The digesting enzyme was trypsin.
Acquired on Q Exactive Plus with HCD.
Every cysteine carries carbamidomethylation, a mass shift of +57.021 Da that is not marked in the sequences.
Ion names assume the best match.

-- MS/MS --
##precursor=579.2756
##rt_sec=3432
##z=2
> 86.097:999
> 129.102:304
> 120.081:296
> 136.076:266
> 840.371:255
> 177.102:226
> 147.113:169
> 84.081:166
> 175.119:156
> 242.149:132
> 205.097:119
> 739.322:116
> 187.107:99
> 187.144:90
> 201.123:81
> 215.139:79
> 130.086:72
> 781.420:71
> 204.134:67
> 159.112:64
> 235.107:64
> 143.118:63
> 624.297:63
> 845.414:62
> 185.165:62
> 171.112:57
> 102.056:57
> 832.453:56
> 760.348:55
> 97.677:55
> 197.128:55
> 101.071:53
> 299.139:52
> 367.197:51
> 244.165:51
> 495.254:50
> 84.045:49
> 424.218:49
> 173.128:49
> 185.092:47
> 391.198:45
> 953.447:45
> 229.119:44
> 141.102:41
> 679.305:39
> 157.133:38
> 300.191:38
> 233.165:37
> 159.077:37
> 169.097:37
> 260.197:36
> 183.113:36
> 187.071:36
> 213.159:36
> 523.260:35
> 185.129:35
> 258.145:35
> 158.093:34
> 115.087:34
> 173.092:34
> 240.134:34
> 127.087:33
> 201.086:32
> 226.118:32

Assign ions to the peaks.
y1 147.11; y2 204.13; y3 367.20; y4 424.22; y5 495.25; y6 624.30; y7 739.32; y8 840.37; y9 953.45; b2 205.10; y1-H2O 129.10; y1-NH3 130.09; y2-NH3 187.11; a2 177.10; internal EA-CO 173.09; internal IT-CO 187.14; internal IT-H2O 197.13; internal EA 201.09; internal IT 215.14; immonium E-H2O 84.05; immonium K-NH3 84.08; immonium L/I 86.10; immonium E 102.06; immonium F 120.08; immonium Y 136.08

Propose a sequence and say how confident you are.
* GFITN[Deamidated]EAGYGK 99%

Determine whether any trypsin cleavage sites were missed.
Zero.